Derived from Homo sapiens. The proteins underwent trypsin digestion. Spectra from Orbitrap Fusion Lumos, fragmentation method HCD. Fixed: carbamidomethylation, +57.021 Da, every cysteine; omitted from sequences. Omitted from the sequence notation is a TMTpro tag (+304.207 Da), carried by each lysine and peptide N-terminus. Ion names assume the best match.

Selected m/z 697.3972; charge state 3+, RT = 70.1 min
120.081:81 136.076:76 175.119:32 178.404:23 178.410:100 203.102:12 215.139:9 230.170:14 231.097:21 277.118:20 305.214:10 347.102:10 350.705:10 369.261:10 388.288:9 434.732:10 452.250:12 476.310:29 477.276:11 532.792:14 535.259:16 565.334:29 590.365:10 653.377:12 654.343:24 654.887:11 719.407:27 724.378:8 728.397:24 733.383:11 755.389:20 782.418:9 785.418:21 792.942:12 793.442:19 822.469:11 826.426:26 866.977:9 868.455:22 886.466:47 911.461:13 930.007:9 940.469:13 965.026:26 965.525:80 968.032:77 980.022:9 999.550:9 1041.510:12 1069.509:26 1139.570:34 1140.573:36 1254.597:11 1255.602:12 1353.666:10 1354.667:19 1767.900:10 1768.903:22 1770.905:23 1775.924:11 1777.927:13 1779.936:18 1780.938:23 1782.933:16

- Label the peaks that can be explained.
  - y1, 175.119
- y5, 653.377
- y6, 782.418
- y7, 911.461
- y9, 1139.570
- y10, 1254.597
- y11, 1353.666
- b1²⁺, 369.261
- b3²⁺, 476.310
- b5²⁺, 590.365
- b6²⁺, 654.887
- b7²⁺, 719.407
- b8²⁺, 792.942
- imm. F, 120.081
- whole tag, 305.214
- b8²⁺+i, 793.442
- y9+i, 1140.573
- y10+i, 1255.602

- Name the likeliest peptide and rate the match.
  KVDVEEEFFALR (almost certain)

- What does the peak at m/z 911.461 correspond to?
  The peak at m/z 911.461 belongs to y7, i.e. the last 7 residues (EEFFALR), charge 1+.

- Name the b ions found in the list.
  b1, b3, b5, b6, b7 and b8.

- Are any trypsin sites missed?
  1 missed, following K1.

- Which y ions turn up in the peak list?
  y1, y5, y6, y7, y9, y10 and y11.